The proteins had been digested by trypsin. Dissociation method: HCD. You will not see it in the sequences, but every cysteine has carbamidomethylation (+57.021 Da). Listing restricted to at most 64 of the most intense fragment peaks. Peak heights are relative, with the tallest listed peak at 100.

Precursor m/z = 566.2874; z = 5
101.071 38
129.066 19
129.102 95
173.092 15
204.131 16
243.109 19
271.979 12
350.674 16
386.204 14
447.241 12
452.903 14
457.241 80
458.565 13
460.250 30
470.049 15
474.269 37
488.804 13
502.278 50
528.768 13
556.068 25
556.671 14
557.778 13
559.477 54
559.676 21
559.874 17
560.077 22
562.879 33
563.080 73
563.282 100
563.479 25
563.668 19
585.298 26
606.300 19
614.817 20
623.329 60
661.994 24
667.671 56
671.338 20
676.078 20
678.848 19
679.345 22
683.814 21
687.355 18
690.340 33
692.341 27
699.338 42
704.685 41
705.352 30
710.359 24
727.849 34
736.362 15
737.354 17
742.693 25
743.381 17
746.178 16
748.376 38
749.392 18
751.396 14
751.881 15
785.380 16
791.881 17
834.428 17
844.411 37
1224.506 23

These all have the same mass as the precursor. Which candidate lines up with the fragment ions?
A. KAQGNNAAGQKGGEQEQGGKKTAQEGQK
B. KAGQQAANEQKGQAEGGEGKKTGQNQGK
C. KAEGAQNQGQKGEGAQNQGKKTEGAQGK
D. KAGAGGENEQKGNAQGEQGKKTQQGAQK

C, that is, KAEGAQNQGQKGEGAQNQGKKTEGAQGK. How many b and y ions match? 1 for A, 2 for B, 19 for C and 0 for D.

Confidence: 0.99
Identified fragments: 204.131 (y2 +GK), 460.250 (y5 +GAQ), 690.340 (y7 +TE), 502.278 (y10^2 +GKK), 623.329 (y12^2 +NQ), 687.355 (y13^2 +Q), 751.396 (y15^2 +GA), 844.411 (y17^2 +GE), 563.282 (y17^3), 667.671 (y20^3 +GQK), 710.359 (y21^3 +Q), 748.376 (y22^3 +N), 386.204 (b4), 457.241 (b5 +A), 585.298 (b6 +Q), 699.338 (b7 +N), 692.341 (b14^2), 727.849 (b15^2 +A), 791.881 (b16^2 +Q), 129.102 (y1-H2O), 614.817 (y12-NH3^2), 678.848 (y13-NH3^2), 683.814 (b14-NH3^2), 562.879 (precursor-NH3^5), 129.066 (internal GA), 243.109 (internal QN), 101.071 (imm Q), 563.080 (precursor-NH3^5 isotope), 679.345 (y13-NH3^2 isotope)